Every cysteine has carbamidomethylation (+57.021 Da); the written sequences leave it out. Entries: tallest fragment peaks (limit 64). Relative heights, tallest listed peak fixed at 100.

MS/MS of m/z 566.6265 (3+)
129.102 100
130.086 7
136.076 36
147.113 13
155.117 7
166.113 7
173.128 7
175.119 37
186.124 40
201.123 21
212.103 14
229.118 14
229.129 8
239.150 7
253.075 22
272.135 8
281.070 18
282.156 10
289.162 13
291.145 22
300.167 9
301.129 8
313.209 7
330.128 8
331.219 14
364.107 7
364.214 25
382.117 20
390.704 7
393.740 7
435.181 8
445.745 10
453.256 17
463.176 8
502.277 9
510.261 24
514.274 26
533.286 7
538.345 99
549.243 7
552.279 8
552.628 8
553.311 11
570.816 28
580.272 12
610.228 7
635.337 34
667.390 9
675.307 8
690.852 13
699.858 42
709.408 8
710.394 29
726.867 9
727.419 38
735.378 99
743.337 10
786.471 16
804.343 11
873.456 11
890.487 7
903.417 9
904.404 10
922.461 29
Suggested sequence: (carb)-GKAEELHYPLGERR 0.99
Theoretical neutral mass: 1696.8645 Da; Error: -4.0 ppm; Explained intensity: 46%; Bond coverage: 10 of 13; Observed mass: 1696.858 Da; Order not shown by the fragments: P9-E12
Explained peaks:
175.12  y1
331.22  y2
166.11  y2 2+
727.42  y6
364.21  y6 2+
890.49  y7
445.75  y7 2+
514.27  y8 2+
570.82  y9 2+
635.34  y10 2+
699.86  y11 2+
735.38  y12 2+
533.29  y13 3+
229.13  b2
300.17  b3
313.21  y2-H2O
709.41  y6-H2O
710.39  y6-NH3
873.46  y7-NH3
690.85  y11-H2O 2+
726.87  y12-NH3 2+
212.10  b2-NH3
282.16  b3-H2O
301.13  HY internal
330.13  AEE internal
553.31  PLGER internal
136.08  immonium Y

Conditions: The sample originates from Homo sapiens. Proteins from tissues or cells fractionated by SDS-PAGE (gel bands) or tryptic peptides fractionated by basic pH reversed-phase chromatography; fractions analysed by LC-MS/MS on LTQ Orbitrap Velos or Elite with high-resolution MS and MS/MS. Experimental condition: clinical group: histologically normal; time: fetal; material: ovary; extract: basic reversed-phase peptide fractionation; method: basic reversed-phase fractionation, LTQ Orbitrap Elite; fraction: 13. The data were collected using HCD fragmentation.